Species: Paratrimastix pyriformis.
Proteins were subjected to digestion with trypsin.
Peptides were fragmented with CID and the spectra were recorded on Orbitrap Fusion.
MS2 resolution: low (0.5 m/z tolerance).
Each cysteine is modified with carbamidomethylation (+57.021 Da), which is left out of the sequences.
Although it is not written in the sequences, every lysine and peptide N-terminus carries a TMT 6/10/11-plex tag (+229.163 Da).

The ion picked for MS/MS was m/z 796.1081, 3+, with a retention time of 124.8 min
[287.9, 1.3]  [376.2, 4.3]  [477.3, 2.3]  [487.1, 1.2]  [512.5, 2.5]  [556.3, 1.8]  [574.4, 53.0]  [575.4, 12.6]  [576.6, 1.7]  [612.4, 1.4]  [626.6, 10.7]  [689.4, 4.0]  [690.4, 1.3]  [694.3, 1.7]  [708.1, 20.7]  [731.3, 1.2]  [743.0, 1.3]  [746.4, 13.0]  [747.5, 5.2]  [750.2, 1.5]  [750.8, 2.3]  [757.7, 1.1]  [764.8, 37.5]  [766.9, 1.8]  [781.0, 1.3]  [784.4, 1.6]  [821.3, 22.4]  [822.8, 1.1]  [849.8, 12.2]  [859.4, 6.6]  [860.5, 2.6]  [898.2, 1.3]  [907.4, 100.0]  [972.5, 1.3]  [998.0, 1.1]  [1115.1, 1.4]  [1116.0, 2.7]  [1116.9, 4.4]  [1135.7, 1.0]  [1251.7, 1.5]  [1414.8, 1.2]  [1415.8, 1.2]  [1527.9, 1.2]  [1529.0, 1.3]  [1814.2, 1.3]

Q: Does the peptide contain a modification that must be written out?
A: No, none.

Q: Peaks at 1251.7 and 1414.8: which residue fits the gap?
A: Observed 163.1, residue mass 163.1, matched to tyrosine (Y).

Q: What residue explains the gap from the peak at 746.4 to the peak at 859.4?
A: The spacing of 113.0 matches leucine or isoleucine (L/I), whose residue mass is 113.1.

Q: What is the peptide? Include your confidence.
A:
1) YFRPTEVEYLLGDPTK - 99%

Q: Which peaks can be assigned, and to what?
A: 376.2 is y1, 477.3 is y2, 574.4 is y3, 689.4 is y4, 746.4 is y5, 859.4 is y6, 1135.7 is y8, 512.5 is b6++, 1251.7 is b8, 626.6 is b8++, 1414.8 is b9, 708.1 is b9++, 764.8 is b10++, 821.3 is b11++, 849.8 is b12++, 907.4 is b13++, 575.4 is y3 isotope, 690.4 is y4 isotope, 747.5 is y5 isotope, 860.5 is y6 isotope, 1415.8 is b9 isotope

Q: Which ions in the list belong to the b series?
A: b6, b8, b9, b10, b11, b12 and b13.

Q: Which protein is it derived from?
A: GDP-mannose 4,6-dehydratase (PAPYR_3351, A0ABQ8US38), residues 317 to 332.